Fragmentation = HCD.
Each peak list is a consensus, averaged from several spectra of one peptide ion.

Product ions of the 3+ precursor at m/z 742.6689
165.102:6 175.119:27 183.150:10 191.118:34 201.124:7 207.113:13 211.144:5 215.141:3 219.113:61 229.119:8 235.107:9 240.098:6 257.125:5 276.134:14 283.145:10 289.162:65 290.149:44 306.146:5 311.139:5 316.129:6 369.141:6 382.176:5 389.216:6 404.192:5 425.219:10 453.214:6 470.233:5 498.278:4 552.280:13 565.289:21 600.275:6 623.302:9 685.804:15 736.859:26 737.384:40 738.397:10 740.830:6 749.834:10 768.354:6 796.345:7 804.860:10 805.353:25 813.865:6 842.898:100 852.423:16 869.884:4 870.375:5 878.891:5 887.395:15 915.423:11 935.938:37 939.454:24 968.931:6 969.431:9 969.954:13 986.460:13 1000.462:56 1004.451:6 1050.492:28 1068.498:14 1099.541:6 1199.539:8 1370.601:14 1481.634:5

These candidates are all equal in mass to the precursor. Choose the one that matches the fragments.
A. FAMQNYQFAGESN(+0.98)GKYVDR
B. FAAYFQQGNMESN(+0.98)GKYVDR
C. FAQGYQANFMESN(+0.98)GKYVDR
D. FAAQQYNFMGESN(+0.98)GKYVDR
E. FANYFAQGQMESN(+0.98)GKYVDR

FAAYFQQGNMESN(+0.98)GKYVDR, choice B.

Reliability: secure
Explained peaks:
175.119: y1
191.118: a2
207.113: AY-28 internal
219.113: b2
235.107: AY internal
257.125: QQ internal
276.134: FQ internal
283.145: YF-28 internal
290.149: b3
306.146: AAY internal
311.139: YF internal
382.176: AYF internal
389.216: y3
404.192: FQQ internal
425.219: a4
453.214: b4
470.233: y8^2+
552.280: y4
685.804: y12^2+
740.830: y13-18^2+
749.834: y13^2+
804.860: y14-18^2+
805.353: y14-17^2+
813.865: y14^2+
852.423: y7
878.891: y15-17^2+
887.395: y15^2+
939.454: y8
968.931: b17^2+
969.431: b17^2+ iso1
1004.451: y17^2+
1050.492: y9-18
1068.498: y9
1199.539: y10
1370.601: y12
1481.634: y13-17